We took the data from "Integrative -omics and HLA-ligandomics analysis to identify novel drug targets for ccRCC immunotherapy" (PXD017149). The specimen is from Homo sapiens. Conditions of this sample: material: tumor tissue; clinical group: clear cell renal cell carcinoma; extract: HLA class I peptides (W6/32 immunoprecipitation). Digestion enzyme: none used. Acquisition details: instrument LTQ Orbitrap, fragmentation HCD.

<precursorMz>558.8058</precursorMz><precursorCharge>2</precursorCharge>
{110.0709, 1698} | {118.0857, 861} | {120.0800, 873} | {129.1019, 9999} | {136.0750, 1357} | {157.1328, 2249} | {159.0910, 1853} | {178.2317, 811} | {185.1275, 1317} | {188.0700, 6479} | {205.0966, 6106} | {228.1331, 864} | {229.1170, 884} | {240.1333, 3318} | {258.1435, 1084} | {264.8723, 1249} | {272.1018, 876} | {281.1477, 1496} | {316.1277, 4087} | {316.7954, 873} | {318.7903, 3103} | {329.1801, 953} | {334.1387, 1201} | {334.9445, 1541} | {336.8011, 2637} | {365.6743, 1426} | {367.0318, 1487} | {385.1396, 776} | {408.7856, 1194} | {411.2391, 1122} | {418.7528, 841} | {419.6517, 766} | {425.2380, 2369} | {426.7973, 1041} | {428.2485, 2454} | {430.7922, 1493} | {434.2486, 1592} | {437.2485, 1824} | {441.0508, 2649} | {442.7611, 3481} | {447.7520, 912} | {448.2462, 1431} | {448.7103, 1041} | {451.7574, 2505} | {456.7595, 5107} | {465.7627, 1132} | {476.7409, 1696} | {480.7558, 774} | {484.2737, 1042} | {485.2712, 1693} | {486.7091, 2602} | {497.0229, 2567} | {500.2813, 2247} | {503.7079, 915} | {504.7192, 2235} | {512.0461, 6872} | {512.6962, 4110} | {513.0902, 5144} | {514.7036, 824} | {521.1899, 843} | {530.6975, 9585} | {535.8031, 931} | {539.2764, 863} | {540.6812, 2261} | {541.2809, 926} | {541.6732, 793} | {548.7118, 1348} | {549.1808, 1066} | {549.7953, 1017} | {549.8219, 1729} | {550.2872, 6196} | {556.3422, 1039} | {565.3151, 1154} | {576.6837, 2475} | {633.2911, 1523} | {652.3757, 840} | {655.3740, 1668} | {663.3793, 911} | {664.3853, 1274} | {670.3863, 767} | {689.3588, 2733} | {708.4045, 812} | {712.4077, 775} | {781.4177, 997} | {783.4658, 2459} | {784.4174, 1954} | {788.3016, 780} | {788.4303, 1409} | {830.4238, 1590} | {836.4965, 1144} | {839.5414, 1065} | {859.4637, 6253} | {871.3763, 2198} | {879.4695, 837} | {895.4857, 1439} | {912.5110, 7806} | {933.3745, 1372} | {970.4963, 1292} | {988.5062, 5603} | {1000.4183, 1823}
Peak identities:
205.10 → y1
334.14 → y2
689.36 → y5
788.43 → y6
859.46 → y7
988.51 → y8
258.14 → b2
329.18 → b3
428.25 → b4
556.34 → b5
670.39 → b6
783.47 → b7
912.51 → b8
456.76 → b8^2
316.13 → y2-H2O
970.50 → y8-H2O
240.13 → b2-H2O
652.38 → b6-H2O
895.49 → b8-NH3
447.75 → b8-H2O^2
448.25 → b8-NH3^2
549.80 → p-H2O^2
550.29 → p-NH3^2
485.27 → KNLE internal
159.09 → Imm-W
Possible sequences: {"KEAVKNLEW": "confident, 99%"}
Modified residues: none
Theoretical neutral mass: 1115.5975 Da
Error: -0.4 ppm
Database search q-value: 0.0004
Protein match: Collagen alpha-2(VI) chain (COL6A2, P12110)
Observed mass: 1115.597 Da
Order not fixed by the main ion series: none